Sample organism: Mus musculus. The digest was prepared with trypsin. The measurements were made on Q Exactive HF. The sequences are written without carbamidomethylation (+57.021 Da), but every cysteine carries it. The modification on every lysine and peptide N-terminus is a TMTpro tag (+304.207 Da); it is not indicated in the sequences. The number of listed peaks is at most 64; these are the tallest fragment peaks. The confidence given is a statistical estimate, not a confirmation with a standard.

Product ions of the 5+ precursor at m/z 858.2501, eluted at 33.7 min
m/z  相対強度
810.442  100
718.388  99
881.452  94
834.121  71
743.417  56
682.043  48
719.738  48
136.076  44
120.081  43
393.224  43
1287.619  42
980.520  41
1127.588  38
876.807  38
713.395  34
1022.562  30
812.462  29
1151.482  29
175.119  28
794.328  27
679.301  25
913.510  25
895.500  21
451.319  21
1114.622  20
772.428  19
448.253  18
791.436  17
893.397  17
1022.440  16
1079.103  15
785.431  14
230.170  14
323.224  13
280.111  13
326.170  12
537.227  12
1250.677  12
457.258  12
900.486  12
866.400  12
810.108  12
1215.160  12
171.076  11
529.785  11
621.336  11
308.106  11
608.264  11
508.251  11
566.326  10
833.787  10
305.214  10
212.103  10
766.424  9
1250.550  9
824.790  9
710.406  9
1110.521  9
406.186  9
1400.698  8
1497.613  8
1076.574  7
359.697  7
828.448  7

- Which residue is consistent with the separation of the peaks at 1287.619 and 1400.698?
  The gap is 113.079, which matches leucine or isoleucine (L/I), residue mass 113.084.

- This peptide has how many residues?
  33 residues long.

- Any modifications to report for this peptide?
  No.

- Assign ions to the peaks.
  175.119 -> y1 +R | 393.224 -> y3 +FA | 508.251 -> y4 +D | 621.336 -> y5 +L | 718.388 -> y6 +P | 359.697 -> y6^2 | 881.452 -> y7 +Y | 980.520 -> y8 +V | 1127.588 -> y9 +F | 1287.619 -> y10 +C | 1400.698 -> y11 +L | 1022.562 -> b11^2 | 682.043 -> b11^3 | 1079.103 -> b12^2 +L | 719.738 -> b12^3 | 1114.622 -> b13^2 +A | 743.417 -> b13^3 | 772.428 -> b14^3 +S | 791.436 -> b15^3 +G | 1215.160 -> b16^2 +G | 810.442 -> b16^3 | 1250.677 -> b17^2 +A | 834.121 -> b17^3 | 876.807 -> b19^3 +AG | 900.486 -> b20^3 +A | 280.111 -> internal CF-CO | 308.106 -> internal CF | 326.170 -> internal PLD | 120.081 -> immonium F | 136.076 -> immonium Y | 305.214 -> cleaved tag

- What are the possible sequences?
  HKQFWRYFAGNLASGGAAGATSLCFVYPLDFAR (99%)

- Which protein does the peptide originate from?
  ADP/ATP translocase 1 (Slc25a4, P48962), residues 106 to 138.

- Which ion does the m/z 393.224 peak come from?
  The signal at m/z 393.224 is annotated y3: the last 3 residues (FAR), charge 1+.

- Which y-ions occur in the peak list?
  y1, y3, y4, y5, y6, y7, y8, y9, y10 and y11.

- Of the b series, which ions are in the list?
  b11, b12, b13, b14, b15, b16, b17, b19 and b20.